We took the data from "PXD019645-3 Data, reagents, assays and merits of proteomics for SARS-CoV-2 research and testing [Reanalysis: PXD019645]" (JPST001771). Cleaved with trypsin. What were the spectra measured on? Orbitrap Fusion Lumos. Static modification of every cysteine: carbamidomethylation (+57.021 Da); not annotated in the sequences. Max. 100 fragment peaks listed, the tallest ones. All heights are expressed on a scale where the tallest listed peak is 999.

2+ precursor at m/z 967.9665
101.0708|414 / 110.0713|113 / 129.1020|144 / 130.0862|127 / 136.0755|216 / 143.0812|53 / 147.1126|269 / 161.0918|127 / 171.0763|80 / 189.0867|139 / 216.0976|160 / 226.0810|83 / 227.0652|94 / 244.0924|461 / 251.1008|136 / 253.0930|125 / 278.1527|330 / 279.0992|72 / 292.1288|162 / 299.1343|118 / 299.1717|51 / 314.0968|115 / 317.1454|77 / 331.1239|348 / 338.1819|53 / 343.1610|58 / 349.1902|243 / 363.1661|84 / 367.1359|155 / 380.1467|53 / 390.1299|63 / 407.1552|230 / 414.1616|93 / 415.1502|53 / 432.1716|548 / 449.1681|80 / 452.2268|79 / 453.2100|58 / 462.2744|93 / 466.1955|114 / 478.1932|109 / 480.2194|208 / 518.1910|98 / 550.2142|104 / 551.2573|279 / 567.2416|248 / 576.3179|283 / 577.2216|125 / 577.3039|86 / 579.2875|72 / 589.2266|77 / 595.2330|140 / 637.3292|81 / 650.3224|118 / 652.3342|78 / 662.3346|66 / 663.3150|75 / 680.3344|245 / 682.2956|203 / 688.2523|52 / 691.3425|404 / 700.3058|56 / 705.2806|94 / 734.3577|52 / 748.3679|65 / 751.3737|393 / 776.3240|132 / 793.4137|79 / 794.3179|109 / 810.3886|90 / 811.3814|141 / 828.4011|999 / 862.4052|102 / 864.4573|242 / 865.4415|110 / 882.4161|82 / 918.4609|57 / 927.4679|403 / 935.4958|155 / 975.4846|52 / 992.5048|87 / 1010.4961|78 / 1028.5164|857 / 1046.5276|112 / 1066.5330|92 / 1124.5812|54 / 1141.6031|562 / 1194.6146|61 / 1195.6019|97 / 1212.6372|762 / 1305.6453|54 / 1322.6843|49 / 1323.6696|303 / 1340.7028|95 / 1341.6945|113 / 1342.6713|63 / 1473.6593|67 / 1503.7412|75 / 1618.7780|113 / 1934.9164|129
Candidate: TSQDYQALTVHDNLAMK (0.99)
Modified residues: none; Molecular formula: C82H131N23O29S; Calculated monoisotopic mass: 1933.9204 Da; Mass error: -1.0 ppm; Matched intensity: 74%; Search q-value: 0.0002; Precursor neutral mass: 1933.918 Da; Order not shown by the fragments: T1-S2
Peak annotations: 147.1126 = y1+; 278.1527 = y2+; 349.1902 = y3+; 462.2744 = y4+; 576.3179 = y5+; 691.3425 = y6+; 828.4011 = y7+; 927.4679 = y8+; 1028.5164 = y9+; 1141.6031 = y10+; 1212.6372 = y11+; 1340.7028 = y12+; 1618.7780 = y14+; 189.0867 = b2+; 317.1454 = b3+; 432.1716 = b4+; 595.2330 = b5+; 1473.6593 = b13+; 129.1020 = y1-H2O+; 130.0862 = y1-NH3+; 810.3886 = y7-H2O+; 811.3814 = y7-NH3+; 1010.4961 = y9-H2O+; 1124.5812 = y10-NH3+; 1194.6146 = y11-H2O+; 1195.6019 = y11-NH3+; 1322.6843 = y12-H2O+; 1323.6696 = y12-NH3+; 662.3346 = y12-NH3++; 171.0763 = b2-H2O+; 299.1343 = b3-H2O+; 414.1616 = b4-H2O+; 415.1502 = b4-NH3+; 577.2216 = b5-H2O+; 705.2806 = b6-H2O+; 776.3240 = b7-H2O+; 161.0918 = a2+; 567.2416 = a5+; 1934.9164 = p+; 216.0976 = internal SQ; 244.0924 = internal QD; 251.1008 = internal DY-CO; 253.0930 = internal HD; 279.0992 = internal DY; 292.1288 = internal YQ; 299.1717 = internal NLA; 331.1239 = internal SQD; 338.1819 = internal TVH; 343.1610 = internal DNL; 363.1661 = internal YQA; 367.1359 = internal HDN; 407.1552 = internal QDY; 453.2100 = internal TVHD; 478.1932 = internal DYQA; 480.2194 = internal HDNL; 101.0708 = immonium Q; 110.0713 = immonium H; 136.0755 = immonium Y; 1341.6945 = y12+ isotope